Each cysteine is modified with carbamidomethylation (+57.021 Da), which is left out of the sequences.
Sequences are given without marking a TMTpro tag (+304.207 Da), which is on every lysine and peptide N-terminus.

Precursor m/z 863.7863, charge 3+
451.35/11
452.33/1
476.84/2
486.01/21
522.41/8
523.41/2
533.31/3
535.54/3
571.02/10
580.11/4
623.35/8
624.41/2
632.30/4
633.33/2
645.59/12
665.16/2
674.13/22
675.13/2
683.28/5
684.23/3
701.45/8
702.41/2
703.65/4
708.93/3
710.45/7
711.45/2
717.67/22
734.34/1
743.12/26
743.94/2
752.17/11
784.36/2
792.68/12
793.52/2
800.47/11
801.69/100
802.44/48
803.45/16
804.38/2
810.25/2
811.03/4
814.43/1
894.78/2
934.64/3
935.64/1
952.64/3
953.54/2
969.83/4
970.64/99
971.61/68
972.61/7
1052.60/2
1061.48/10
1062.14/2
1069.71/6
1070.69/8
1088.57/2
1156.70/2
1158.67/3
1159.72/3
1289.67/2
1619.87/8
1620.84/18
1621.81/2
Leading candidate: NNPATPSTAMGSSVPYSTAK
Estimated confidence: firm, 99%
Formula: C99[13C]14H183N25[15N]4O37S | Precursor mass error: -1.2 ppm | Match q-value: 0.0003 | Taxon: Homo sapiens | Precursor neutral mass: 2588.337 Da | Order not fixed by the main ion series: N1-N2, P3-A4, P6-T8, P15-Y16
Assignments:
b14-H2O++ 801.69
y6 970.64
y6 iso1 971.61
b5 or y13++ 802.44
y12-H2O++ 743.12
b12++ 717.67
b11++ 674.13
y6++ 486.01
b10++ 645.59
y1 451.35
y12++ 752.17
b19-H2O++ or b19-NH3++ 1061.48
b14 1619.87
y2 522.41
y3 623.35
b4 701.45
y4 710.45
y7 1069.71
y7++ 535.54
b9 1158.67
b2 533.31
y6-H2O 952.64
b9 iso1 1159.72
y4 iso1 711.45
y15++ 894.78
b4 iso1 702.41
y8 1156.70
y3 iso1 624.41
y2 iso1 523.41
b10 1289.67
y1 iso1 452.33

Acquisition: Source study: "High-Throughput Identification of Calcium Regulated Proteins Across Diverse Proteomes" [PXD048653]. Sample from Homo sapiens. Sample details: strain: HEK293T; material: cell lysate, soluble fraction after heating; treatment: thermal gradient 42-62 °C (PISA); fraction: 3. Proteins were cut into peptides with trypsin. The fragmentation method was CID, and the measurements were made on Orbitrap Eclipse. Low-resolution MS/MS; allow 0.5 m/z on fragment masses.